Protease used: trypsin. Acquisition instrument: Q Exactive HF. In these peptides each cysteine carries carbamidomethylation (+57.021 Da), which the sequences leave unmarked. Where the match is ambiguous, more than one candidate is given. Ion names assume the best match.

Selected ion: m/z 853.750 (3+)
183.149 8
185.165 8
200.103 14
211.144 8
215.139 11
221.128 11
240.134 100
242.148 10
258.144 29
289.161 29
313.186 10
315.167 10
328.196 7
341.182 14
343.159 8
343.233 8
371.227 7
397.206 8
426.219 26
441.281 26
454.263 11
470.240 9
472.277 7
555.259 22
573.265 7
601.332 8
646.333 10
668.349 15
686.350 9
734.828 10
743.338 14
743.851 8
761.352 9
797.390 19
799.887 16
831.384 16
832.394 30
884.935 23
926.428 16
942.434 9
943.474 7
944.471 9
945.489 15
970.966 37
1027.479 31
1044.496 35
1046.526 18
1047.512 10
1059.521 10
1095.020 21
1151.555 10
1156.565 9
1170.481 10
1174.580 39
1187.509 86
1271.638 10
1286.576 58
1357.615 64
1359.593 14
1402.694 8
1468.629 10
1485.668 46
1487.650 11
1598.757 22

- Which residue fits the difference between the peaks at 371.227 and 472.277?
  That is a gap of 101.050, so it matches threonine (T) (residue mass 101.048).

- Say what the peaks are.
  m/z 289.161: y3
m/z 426.219: y4
m/z 555.259: y5
m/z 668.349: y6
m/z 797.390: y7
m/z 926.428: y8
m/z 1027.479: y9
m/z 1187.509: y10
m/z 1286.576: y11
m/z 1357.615: y12
m/z 1485.668: y13
m/z 743.338: y13(2+)
m/z 1598.757: y14
m/z 799.887: y14(2+)
m/z 884.935: y16(2+)
m/z 942.434: y17(2+)
m/z 970.966: y18(2+)
m/z 1044.496: y19(2+)
m/z 1095.020: y20(2+)
m/z 1151.555: y21(2+)
m/z 258.144: b3
m/z 371.227: b4
m/z 472.277: b5
m/z 1170.481: y10-17
m/z 1468.629: y13-17
m/z 734.828: y13-17(2+)
m/z 240.134: b3-18
m/z 454.263: b5-18
m/z 601.332: b6-18
m/z 943.474: b10-18
m/z 343.233: a4
m/z 215.139: internal LT
m/z 242.148: internal LQ
m/z 313.186: internal LQA
m/z 343.159: internal GDGL

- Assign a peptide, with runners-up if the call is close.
  GTVLTFGDGLLQAVCTEELEHGGR
Match probability: 0.90
Probable co-eluting peptide: AQKLPLADTFADIGATIADNFHTK, charge 3, m/z 853.45; its peaks: b2 200.103, b3 328.196, b4 441.281, y5 646.333, y6 761.352, y7 832.394, y9 1046.526, y11 1174.580, y13 1402.694